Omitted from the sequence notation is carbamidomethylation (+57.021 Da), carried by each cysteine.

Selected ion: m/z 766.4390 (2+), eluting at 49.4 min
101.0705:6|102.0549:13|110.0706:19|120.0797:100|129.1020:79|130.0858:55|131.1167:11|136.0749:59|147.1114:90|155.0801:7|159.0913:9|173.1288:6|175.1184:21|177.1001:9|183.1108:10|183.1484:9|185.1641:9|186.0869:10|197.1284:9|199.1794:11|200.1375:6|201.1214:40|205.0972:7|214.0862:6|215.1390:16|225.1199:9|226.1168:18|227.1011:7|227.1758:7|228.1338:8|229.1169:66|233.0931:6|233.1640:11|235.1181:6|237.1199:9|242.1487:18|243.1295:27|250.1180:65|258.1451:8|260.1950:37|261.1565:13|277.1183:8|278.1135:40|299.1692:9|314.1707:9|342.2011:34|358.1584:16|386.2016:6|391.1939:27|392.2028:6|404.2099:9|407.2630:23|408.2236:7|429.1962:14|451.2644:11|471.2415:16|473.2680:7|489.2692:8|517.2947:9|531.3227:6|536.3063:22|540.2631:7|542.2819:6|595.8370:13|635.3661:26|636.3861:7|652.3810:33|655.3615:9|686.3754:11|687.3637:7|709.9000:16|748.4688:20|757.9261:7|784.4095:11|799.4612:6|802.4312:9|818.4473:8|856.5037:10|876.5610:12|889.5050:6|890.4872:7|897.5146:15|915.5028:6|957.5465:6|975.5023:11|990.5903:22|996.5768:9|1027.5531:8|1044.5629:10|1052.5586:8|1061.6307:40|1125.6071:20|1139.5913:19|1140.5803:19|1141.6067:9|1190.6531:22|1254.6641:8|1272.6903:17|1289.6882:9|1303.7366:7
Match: LDLEANKIVEFIK (confidence 99%)
Mods: none | Formula: C71H118N16O21 | Intensity explained: 57% | Bond coverage: 12 of 12 | Protein: Small ribosomal subunit protein eS4x (RPS4D, Q8VYK6) | Order not fixed by the main ion series: none
Peak annotations: 102.0549 is E immonium; 120.0797 is F immonium; 129.1020 is y_1-H2O+; 130.0858 is y_1-NH3+; 147.1114 is y_1+; 186.0869 is int AN; 201.1214 is a_2+; 229.1169 is b_2+; 233.1640 is int FI-CO; 260.1950 is y_2+; 261.1565 is int FI; 277.1183 is int EF; 314.1707 is int LEA; 342.2011 is b_3+; 358.1584 is int DLE; 407.2630 is y_3+; 429.1962 is int DLEA; 471.2415 is b_4+; 489.2692 is int IVEF; 531.3227 is y_9++; 536.3063 is y_4+; 542.2819 is b_5+; 595.8370 is y_10++; 635.3661 is y_5+; 652.3810 is y_11++; 709.9000 is y_12++; 748.4688 is y_6+; 757.9261 is p-NH3++; 784.4095 is b_7+; 876.5610 is y_7+; 897.5146 is b_8+; 990.5903 is y_8+; 996.5768 is b_9+; 1061.6307 is y_9+; 1125.6071 is b_10+; 1190.6531 is y_10+; 1254.6641 is b_11-H2O+; 1272.6903 is b_11+; 1303.7366 is y_11+

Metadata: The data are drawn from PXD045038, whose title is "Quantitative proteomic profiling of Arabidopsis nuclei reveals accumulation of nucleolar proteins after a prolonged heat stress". Material from Arabidopsis thaliana was analysed. Recorded for this sample: strain: Col-0; material: seedling nuclei; time: 15-day-old seedlings; medium: MS medium with 1% sucrose; extract: nuclear protein extract. Proteins were cut into peptides with trypsin. Tandem mass spectra were obtained on Q Exactive Plus.